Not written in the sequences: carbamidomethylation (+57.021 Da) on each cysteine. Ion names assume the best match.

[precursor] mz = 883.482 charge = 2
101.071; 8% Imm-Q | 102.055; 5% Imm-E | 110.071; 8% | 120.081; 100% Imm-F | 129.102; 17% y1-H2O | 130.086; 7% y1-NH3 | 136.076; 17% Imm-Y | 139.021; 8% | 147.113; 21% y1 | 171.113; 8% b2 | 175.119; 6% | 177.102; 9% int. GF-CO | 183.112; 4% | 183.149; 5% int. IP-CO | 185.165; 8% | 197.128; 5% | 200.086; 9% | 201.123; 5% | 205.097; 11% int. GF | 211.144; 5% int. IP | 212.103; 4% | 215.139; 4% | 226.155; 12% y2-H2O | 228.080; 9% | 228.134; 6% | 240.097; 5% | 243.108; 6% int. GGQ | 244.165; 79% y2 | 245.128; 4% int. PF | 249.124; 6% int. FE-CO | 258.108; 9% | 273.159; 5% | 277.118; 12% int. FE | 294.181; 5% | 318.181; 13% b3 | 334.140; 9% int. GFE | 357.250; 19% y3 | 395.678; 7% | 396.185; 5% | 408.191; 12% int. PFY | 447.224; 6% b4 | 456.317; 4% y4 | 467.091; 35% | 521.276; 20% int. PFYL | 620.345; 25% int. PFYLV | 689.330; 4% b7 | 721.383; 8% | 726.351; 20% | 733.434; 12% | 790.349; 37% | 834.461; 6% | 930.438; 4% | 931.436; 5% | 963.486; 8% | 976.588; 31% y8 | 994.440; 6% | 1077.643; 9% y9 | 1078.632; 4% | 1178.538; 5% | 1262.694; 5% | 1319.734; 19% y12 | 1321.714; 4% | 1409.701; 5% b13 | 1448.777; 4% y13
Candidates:
#1 LGFEGGQTPFYLVIPK (99%)
Mods: none
Calculated monoisotopic mass: 1764.9451 Da
Explained intensity: 65%
Cleavages seen: 9 of 15
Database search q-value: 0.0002
Protein match: Large ribosomal subunit protein uL15m (mrpl15, Q6DGM3)
Location: 65-80
Residues whose order the peaks leave open: L1-G2, G5-Q7, P9-L12

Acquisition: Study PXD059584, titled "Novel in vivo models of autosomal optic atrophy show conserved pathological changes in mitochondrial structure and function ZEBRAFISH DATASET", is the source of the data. The biological source of the sample is Danio rerio. The protease here was trypsin. Instrument | Q Exactive. Charge deconvolution was applied to those fragments whose charge was readable.